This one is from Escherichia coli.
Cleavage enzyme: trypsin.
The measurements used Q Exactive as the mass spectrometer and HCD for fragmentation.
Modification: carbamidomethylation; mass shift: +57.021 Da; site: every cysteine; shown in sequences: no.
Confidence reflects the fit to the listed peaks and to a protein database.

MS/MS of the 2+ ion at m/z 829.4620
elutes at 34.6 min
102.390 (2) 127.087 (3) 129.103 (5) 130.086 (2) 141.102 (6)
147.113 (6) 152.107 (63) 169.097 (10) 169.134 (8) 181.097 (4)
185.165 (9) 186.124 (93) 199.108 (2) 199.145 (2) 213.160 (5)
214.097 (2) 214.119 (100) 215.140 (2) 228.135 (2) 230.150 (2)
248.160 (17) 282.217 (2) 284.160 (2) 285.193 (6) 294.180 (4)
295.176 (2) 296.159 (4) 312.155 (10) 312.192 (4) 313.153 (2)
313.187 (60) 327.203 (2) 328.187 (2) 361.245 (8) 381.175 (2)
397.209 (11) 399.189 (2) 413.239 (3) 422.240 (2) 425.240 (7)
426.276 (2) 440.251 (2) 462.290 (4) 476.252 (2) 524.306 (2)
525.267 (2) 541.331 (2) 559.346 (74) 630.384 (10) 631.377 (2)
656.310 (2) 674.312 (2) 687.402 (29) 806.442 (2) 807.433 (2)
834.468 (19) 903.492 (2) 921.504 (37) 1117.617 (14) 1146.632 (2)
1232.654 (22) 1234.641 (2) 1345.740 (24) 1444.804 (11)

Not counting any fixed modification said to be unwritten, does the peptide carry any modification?
Yep: crotonylation on K6.

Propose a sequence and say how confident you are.
NVVLDK[+68.0262]SFGAPTITK, probability 99%

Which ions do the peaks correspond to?
214.12 [b2], 186.12 [a2], 559.35 [y5], 313.19 [b3], 921.50 [y9], 687.40 [y7], 1345.74 [y12], 1232.65 [y11], 834.47 [y8], 248.16 [y2], 1117.62 [y10], 1444.80 [y13], 630.38 [y6], 312.16 [internal-DK[+68.0262]], 169.10 [internal-AP], 185.17 [internal-VL-CO], 361.25 [y3], 425.24 [internal-LDK[+68.0262]], 285.19 [a3], 147.11 [y1], 141.10 [internal-AP-CO], 213.16 [internal-VL], 129.10 [y1-H2O], 181.10 [internal-PT-H2O], 312.19 [internal-PTI], 462.29 [y4], 294.18 [internal-PTI-H2O], 296.16 [b3-NH3], 413.24 [internal-PTIT], 399.19 [internal-DK[+68.0262]S], 541.33 [y5-H2O], 199.11 [internal-PT], 230.15 [y2-H2O], 524.31 [internal-VLDK[+68.0262]], 215.14 [internal-TI], 807.43 [b7-NH3], 903.49 [y9-H2O], 284.16 [internal-K[+68.0262]S], 295.18 [b3-H2O], 381.18 [internal-DK[+68.0262]S-H2O], 806.44 [b7-H2O], 199.15 [internal-VV], 426.28 [b4], 328.19 [internal-VLD], 130.09 [y1-NH3]

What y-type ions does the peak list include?
y1, y2, y3, y4, y5, y6, y7, y8, y9, y10, y11, y12 and y13.